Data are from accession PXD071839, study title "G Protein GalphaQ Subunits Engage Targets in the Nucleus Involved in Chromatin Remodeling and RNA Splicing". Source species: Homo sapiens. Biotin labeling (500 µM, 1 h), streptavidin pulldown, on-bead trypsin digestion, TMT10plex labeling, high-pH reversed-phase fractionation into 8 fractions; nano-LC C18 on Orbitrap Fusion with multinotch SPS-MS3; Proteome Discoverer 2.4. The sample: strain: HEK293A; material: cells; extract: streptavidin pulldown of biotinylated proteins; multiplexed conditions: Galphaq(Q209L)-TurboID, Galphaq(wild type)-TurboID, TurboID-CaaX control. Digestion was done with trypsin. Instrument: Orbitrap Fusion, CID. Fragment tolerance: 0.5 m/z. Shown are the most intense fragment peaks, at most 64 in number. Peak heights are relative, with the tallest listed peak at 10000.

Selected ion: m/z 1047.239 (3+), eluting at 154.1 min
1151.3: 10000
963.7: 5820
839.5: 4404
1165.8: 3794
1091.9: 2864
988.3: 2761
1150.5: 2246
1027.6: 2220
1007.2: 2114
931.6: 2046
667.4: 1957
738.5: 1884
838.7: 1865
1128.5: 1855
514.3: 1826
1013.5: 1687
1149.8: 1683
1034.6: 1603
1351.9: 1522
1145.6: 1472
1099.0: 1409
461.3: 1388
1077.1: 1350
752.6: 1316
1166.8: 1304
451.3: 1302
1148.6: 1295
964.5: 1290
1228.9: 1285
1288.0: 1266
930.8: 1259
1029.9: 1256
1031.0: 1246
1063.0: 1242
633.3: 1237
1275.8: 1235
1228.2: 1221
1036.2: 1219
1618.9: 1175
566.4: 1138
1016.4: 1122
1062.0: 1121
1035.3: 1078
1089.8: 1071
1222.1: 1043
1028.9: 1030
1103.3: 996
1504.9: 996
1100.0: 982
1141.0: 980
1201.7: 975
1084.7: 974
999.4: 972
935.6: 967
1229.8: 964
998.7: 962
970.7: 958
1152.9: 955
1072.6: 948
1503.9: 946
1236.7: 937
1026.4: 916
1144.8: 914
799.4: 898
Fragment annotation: y1 +K[TMTpro] 451.3, y2 +D 566.4, y3 +T 667.4, y4 +A 738.5, y5 +T 839.5, y8 +LNV 1165.8, b2 +[TMTpro]-GV 461.3, b5 +PQI 799.4, b7 +EV 1027.6, b9 +TF 1275.8, b11 +DI 1503.9, b12 +D 1618.9, b15²⁺ +AN[Deamidated]G 931.6, b16²⁺ +I 988.3, b19²⁺ +LNV 1151.3, b20²⁺ +T 1201.7, b22²⁺ +AT 1288.0, y7-H2O 1034.6, y8-NH3 1148.6, y12-NH3 1504.9, y12-H2O²⁺ or b11²⁺ 752.6, y8+i 1166.8
Proposed peptide: [TMTpro]-GVPQIEVTFDIDAN[Deamidated]GILNVTATDK[TMTpro]
Confidence: 90%
Competing matches: none close
Elemental formula: C127[13C]14H229N29[15N]4O46 | Theoretical neutral mass: 3138.6946 Da | Bonds covered: 13 of 23 | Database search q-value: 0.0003 | Order taken from the database: G1-V2, P3-I5, E6-V7, T8-F9, D10-I11, A13-G15, L17-V19